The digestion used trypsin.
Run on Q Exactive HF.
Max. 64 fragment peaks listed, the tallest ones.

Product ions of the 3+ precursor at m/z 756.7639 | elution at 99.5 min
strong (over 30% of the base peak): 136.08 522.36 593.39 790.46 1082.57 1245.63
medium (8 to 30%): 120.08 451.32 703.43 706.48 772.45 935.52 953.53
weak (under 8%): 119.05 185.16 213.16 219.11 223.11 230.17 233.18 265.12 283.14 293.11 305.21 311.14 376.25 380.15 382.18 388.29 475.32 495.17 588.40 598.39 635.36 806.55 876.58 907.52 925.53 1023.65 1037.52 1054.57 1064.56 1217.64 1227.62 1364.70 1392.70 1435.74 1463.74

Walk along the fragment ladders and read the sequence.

In neutral form, the 3+ precursor at m/z 756.7639 has a mass of 2267.270 Da.

The y ions, taken from the C-terminus, build up from water plus a proton (19.018):
y1 451.32: +432.30 = K(+304.21)
y2 522.36: +71.04 = A
y3 593.39: +71.03 = A
y4 706.48: +113.09 = L/I
y6 876.58: +170.10 = a gap that could be A + V, or G + L/I
y7 1023.65: +147.07 = F
What remains between the final y ion and the whole peptide (MH+)? 1244.63 = a stretch that the mass alone does not identify

b ions read from the N-terminal end; the starting point is a proton (1.007):
b1 376.25: +375.24 = A with the terminal +304.21
b2 475.32: +99.07 = V
b3 588.40: +113.08 = L/I
b4 703.43: +115.03 = D
b5 790.46: +87.03 = S
b6 953.53: +163.07 = Y
b7 1082.57: +129.04 = E
b8 1245.63: +163.06 = Y
b9 1392.70: +147.07 = F
b10 1463.74: +71.04 = A

Between the cleavages of b 1463.74 and y 706.48, by the precursor mass: 99.06 = V

The spectrum matches (tmtpro)-AVLDSYEYFAVLAAK(tmtpro), whose calculated mass is 2267.270 Da. The steps do not tell L from I, so the letters chosen there are not shown by the ladders.

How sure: very high
Annotation:
immonium F: 120.08
immonium Y: 136.08
internal VL-28: 185.16
internal VL: 213.16
internal FA: 219.11
internal YE-28: 265.12
internal YF-28: 283.14
internal YE: 293.11
tag ion: 305.21
internal YF: 311.14
b1: 376.25
internal SYE: 380.15
internal YFA: 382.18
y1: 451.32
b2: 475.32
internal DSYE: 495.17
y2: 522.36
b3: 588.40
y3: 593.39
b4: 703.43
y4: 706.48
b5-18: 772.45
b5: 790.46
y6: 876.58
a6: 925.53
b6-18: 935.52
b6: 953.53
y7: 1023.65
a7: 1054.57
b7-18: 1064.56
b7: 1082.57
a8: 1217.64
b8-18: 1227.62
b8: 1245.63
a9: 1364.70
b9: 1392.70
a10: 1435.74
b10: 1463.74